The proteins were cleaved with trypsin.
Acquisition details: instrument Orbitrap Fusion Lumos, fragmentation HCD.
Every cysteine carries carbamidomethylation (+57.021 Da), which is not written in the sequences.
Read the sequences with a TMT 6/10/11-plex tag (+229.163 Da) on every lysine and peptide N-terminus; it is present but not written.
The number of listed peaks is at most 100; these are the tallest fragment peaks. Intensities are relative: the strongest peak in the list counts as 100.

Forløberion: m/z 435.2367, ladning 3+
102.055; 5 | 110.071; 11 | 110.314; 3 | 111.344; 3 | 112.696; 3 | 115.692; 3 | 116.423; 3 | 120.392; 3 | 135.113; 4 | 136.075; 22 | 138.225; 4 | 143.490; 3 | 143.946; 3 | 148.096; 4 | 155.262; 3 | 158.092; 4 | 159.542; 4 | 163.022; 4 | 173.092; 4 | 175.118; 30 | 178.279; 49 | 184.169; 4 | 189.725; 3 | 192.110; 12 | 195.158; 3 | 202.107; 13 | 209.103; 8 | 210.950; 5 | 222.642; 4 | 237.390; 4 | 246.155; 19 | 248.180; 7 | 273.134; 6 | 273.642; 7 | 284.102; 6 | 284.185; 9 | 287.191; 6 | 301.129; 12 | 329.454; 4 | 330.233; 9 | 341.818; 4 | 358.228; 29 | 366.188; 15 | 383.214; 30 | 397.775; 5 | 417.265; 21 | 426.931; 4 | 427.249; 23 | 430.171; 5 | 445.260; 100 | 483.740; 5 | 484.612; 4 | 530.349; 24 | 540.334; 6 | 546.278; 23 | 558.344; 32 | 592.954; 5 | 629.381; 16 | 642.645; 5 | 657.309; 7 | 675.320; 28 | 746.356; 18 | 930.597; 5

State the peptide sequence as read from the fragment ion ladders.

From precursor m/z 435.2367 and charge 3+, the neutral mass comes to 1302.688 Da.

y ladder, read from the C-terminal end, beginning with water plus a proton (19.018):
y1 175.118: +156.100 = R
y2 246.155: +71.037 = A
y3 383.214: +137.059 = H
y4 546.278: +163.064 = Y
y5 675.320: +129.042 = E
y6 746.356: +71.036 = A
Step from the last y ion to MH+: 557.34 = a stretch that the mass alone does not identify

b series read N-terminus first; origin at a proton (1.007):
b1 287.191: +286.184 = G with the terminal +229.16
b2 358.228: +71.037 = A
b3 445.260: +87.032 = S
b4 558.344: +113.084 = L/I
b5 629.381: +71.037 = A

The matching sequence is GASLAEYHAR, which has a calculated mass of 1302.688 Da. Caveat: nothing in these steps tells L from I.

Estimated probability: 99%
What each peak is: 102.06 is imm. E | 110.07 is imm. H | 136.08 is imm. Y | 158.09 is y1-NH3 | 175.12 is y1 | 192.11 is y3^2+ | 209.10 is int(HA) | 246.16 is y2 | 273.13 is int(YH-CO) | 273.64 is y4^2+ | 287.19 is b1 | 301.13 is int(YH) | 330.23 is a2 | 358.23 is b2 | 366.19 is y3-NH3 | 383.21 is y3 | 417.27 is a3 | 427.25 is b3-H2O | 430.17 is int(EYH) | 445.26 is b3 | 530.35 is a4 | 540.33 is b4-H2O | 546.28 is y4 | 558.34 is b4 | 629.38 is b5 | 657.31 is y5-H2O | 675.32 is y5 | 746.36 is y6